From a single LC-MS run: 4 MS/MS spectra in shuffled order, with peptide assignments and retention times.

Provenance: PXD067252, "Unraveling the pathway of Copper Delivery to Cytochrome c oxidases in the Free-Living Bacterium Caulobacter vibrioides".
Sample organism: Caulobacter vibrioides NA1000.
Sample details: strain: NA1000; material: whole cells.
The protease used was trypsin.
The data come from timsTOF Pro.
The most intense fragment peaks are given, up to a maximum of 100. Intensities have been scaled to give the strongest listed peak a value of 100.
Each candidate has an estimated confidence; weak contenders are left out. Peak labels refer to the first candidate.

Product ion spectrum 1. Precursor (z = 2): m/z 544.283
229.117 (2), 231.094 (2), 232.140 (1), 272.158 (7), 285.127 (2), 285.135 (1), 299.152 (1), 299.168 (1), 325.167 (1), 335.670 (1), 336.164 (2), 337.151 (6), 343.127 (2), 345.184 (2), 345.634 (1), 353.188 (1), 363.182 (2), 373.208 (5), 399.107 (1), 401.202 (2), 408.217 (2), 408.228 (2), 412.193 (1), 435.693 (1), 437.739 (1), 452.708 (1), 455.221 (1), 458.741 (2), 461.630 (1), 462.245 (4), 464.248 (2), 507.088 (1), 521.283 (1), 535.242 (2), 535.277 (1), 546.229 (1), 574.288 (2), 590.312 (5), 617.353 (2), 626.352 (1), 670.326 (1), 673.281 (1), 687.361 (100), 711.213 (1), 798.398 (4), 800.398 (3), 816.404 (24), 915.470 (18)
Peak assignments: 229.117 [int. VE]; 232.140 [y_2]; 272.158 [b_3]; 335.670 [y_6-NH3^2]; 363.182 [y_3]; 373.208 [a_4]; 401.202 [b_4]; 462.245 [y_4]; 535.277 [precursor-H2O^2]; 590.312 [y_5]; 670.326 [y_6-NH3]; 687.361 [y_6]; 798.398 [y_7-H2O]; 816.404 [y_7]; 915.470 [y_8]
Possible sequences:
#1 TAVEPQVMGR	0.99
RT: 24.1 min

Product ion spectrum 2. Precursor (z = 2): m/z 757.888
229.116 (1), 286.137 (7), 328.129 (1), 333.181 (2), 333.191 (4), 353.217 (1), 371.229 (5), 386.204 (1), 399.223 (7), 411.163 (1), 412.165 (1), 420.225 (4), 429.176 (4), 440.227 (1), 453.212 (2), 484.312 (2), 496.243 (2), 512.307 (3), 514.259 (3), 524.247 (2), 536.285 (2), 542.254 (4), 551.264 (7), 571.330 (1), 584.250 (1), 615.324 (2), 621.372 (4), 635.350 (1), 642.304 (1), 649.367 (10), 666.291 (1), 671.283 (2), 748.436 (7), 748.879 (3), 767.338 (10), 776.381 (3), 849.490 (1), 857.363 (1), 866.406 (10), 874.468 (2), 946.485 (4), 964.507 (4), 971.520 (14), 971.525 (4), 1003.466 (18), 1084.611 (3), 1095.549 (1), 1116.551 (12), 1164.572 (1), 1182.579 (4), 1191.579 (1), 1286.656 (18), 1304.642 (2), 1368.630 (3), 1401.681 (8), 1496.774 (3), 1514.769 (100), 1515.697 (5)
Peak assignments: 229.116 [b_2]; 286.137 [b_3]; 333.191 [y_2]; 371.229 [a_4]; 399.223 [b_4]; 420.225 [y_3]; 453.212 [int. HVTD]; 484.312 [a_5]; 512.307 [b_5]; 551.264 [y_4]; 615.324 [y_10^2]; 621.372 [a_6]; 649.367 [b_6]; 666.291 [y_5]; 748.436 [b_7]; 748.879 [precursor-H2O^2]; 767.338 [y_6]; 866.406 [y_7]; 964.507 [b_9]; 1003.466 [y_8]; 1095.549 [b_10]; 1116.551 [y_9]; 1164.572 [b_11-H2O]; 1182.579 [b_11]; 1286.656 [y_11]; 1401.681 [y_12]; 1514.769 [precursor]
Possible sequences:
#1 IDGLLHVTDMSWK	0.99
RT: 39.1 min

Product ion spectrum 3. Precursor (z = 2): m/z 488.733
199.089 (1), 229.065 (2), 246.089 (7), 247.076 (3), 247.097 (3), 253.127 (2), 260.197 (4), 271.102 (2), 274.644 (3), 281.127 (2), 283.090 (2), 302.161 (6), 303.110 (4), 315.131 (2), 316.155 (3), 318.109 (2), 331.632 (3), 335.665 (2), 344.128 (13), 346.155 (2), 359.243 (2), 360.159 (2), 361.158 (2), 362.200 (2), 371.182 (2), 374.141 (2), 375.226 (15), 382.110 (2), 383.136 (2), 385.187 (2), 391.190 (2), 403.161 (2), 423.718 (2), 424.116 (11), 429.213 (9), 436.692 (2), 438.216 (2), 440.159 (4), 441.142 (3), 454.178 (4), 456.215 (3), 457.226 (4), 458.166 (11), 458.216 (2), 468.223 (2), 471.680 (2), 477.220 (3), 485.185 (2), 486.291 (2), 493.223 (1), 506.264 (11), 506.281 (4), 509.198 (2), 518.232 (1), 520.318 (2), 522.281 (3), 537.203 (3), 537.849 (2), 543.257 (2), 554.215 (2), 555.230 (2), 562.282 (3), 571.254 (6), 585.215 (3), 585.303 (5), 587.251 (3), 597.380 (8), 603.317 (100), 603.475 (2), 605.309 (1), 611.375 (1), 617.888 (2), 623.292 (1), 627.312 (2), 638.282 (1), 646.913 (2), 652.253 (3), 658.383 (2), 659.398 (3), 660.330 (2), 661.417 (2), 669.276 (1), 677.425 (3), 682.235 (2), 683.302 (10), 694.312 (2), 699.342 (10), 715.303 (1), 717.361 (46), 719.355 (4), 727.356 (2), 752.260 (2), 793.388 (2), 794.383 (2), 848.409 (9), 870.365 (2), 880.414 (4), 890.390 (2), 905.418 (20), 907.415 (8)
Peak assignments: 246.089 [int. MN]; 247.076 [int. MD]; 260.197 [y_2]; 302.161 [y_5^2]; 303.110 [int. GMN]; 344.128 [int. PMD]; 360.159 [int. MDL]; 375.226 [y_3]; 454.178 [b_5-NH3]; 506.264 [y_4]; 585.215 [b_6-NH3]; 585.303 [y_5-H2O]; 603.317 [y_5]; 699.342 [y_6-H2O]; 717.361 [y_6]; 848.409 [y_7]; 905.418 [y_8]
Possible sequences:
#1 AGMNPMDLK	0.99
RT: 33.7 min

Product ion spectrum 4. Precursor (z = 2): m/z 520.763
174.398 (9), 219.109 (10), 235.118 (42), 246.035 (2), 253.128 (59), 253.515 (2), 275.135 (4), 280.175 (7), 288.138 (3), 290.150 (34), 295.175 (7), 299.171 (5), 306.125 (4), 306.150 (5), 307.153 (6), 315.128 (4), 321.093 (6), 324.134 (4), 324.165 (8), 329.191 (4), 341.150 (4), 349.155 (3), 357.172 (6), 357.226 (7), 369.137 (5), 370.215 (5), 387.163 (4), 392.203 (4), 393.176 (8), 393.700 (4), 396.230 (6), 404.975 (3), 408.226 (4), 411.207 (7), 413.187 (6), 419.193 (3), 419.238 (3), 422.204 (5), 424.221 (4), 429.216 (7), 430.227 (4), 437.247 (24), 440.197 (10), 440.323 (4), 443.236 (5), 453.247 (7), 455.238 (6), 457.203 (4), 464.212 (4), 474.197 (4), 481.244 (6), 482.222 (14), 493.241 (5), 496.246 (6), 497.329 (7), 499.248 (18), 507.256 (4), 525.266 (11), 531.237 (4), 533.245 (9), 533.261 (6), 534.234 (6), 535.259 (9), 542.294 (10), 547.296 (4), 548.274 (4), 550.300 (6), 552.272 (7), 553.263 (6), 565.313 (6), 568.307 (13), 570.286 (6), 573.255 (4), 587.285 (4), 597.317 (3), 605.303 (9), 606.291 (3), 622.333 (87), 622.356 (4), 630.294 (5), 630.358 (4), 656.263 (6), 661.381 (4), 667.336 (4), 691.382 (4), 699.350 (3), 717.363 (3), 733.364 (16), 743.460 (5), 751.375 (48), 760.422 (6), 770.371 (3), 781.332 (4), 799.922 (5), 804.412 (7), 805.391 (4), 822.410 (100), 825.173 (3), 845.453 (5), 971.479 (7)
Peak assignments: 219.109 [b_2]; 235.118 [y_2-H2O]; 253.128 [y_2]; 290.150 [b_3]; 299.171 [int. GQL]; 315.128 [int. EGQ]; 324.165 [y_3]; 419.193 [b_4]; 419.238 [y_4-H2O]; 437.247 [y_4]; 548.274 [y_5-NH3]; 565.313 [y_5]; 605.303 [y_6-NH3]; 622.333 [y_6]; 699.350 [b_7-H2O]; 717.363 [b_7]; 733.364 [y_7-H2O]; 751.375 [y_7]; 770.371 [b_8-H2O]; 804.412 [y_8-H2O]; 805.391 [y_8-NH3]; 822.410 [y_8]
Possible sequences:
#1 AFAEGQLAPH	0.99
RT: 26.7 min